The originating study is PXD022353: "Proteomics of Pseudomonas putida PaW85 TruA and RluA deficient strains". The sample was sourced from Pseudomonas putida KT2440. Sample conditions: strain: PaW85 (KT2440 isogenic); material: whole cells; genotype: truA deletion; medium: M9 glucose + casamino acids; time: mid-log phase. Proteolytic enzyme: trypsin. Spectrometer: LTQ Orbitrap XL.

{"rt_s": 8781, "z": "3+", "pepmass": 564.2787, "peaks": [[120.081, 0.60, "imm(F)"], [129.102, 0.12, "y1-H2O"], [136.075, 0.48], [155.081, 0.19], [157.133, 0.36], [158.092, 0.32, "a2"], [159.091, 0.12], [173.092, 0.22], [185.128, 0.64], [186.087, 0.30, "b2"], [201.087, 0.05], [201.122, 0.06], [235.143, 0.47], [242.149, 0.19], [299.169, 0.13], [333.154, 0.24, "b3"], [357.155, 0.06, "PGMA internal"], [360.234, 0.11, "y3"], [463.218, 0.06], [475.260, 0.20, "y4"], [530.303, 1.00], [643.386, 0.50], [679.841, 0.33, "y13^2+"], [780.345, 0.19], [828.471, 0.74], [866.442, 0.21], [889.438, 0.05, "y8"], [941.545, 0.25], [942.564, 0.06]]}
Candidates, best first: {"NAFPGMAIDDAIN[Deamidated]GRK": "high"}
PTMs: deamidation on N13; Chemical formula: C72H115N21O24S; Precursor mass error: -0.1 ppm; Bond coverage: 5 of 15; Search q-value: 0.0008; Protein match: Response regulator (PP_5324, Q88C59); Location: 25-40; Observed mass: 1689.814 Da